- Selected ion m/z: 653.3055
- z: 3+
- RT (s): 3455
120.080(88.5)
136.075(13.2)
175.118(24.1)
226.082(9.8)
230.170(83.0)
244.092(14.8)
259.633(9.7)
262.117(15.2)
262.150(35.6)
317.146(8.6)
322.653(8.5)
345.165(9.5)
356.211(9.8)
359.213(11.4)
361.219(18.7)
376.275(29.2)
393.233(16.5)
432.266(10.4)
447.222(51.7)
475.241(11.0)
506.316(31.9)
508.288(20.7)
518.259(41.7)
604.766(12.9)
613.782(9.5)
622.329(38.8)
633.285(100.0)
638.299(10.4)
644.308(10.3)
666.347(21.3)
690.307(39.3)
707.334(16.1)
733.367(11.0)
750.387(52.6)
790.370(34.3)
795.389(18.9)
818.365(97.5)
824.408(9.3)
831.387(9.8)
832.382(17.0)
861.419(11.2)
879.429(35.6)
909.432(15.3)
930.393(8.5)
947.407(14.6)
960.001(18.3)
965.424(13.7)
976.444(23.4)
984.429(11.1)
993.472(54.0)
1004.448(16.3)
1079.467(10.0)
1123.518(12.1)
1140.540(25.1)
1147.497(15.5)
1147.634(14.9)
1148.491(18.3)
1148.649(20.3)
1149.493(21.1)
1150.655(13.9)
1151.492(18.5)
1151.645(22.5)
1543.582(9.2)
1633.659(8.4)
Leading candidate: [TMT6plex]-GC[Carbamidomethyl]ADGQFNEQNFVSR
Est. probability: 99%
Mass error: -0.2 ppm
Bond coverage: 13 of 14
Protein match: 3-oxoacyl-[acyl-carrier-protein] synthase, mitochondrial (OXSM, A0ABI7X152)
Fragment assignments:
633.29	b4
818.37	b6
120.08	immonium F
230.17	whole tag
993.47	y8
750.39	y6
447.22	b2
518.26	b3
690.31	b5
622.33	y5
879.43	y7
262.15	y2
790.37	a6
1140.54	y9
175.12	y1
976.44	y8-NH3
508.29	y4
361.22	y3
262.12	int FN
244.09	int NE
965.42	b7
1123.52	y9-NH3
861.42	y7-H2O
733.37	y6-NH3
1079.47	b8
226.08	int NE-H2O

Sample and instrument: Origin (species): Felis catus. The sample: material: kidney cortex. The protease used was trypsin. The mass spectrometer was Orbitrap Fusion Lumos.